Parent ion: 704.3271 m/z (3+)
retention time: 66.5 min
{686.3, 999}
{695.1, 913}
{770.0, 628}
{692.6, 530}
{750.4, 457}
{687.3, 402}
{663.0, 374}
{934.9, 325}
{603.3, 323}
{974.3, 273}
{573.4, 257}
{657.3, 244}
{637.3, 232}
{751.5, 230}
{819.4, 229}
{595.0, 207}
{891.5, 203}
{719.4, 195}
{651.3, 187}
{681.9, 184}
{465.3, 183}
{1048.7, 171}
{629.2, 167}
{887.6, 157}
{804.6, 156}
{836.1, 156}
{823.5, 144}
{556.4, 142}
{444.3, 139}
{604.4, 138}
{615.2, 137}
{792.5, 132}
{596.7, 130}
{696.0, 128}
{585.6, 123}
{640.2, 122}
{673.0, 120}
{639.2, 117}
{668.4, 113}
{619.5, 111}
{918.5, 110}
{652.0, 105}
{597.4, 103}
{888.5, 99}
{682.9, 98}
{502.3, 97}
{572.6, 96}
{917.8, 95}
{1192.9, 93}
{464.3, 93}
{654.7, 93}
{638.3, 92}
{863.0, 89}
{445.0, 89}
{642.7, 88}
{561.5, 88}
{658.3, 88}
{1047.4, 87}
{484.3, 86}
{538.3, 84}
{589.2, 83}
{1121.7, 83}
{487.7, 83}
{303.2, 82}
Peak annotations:
619.5 → y10^2
663.0 → y11^2
719.4 → y12^2
770.0 → y13^2
819.4 → y14^2
863.0 → y15^2
891.5 → y16^2
934.9 → y17^2
573.4 → b6
918.5 → b17^2
657.3 → b7-17
836.1 → b16-18^2
595.0 → b12-18^2 or y16^3
658.3 → b7-17+i
Rank 1: QNSGSVTISGFQHDTEFEK
P(correct): 0.99
Calculated mass: 2109.9603 Da | Error: -0.4 ppm | Intensity explained: 26% | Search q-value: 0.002 | From protein: Uncharacterized ABC transporter ATP-binding protein YdbJ (ydbJ, P96605) | Taxon: Bacillus subtilis | Neutral mass: 2109.959 Da

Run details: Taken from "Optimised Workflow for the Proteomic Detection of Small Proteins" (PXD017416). The sample is from Bacillus subtilis subsp. subtilis str. 168. Sample conditions: strain: 168 trp+; material: cells; extract: trypsin digest; method: LTQ Orbitrap Elite, CID. The proteins were cleaved with trypsin. The method of fragmentation was CID. Fragment m/z values are accurate only to about 0.5.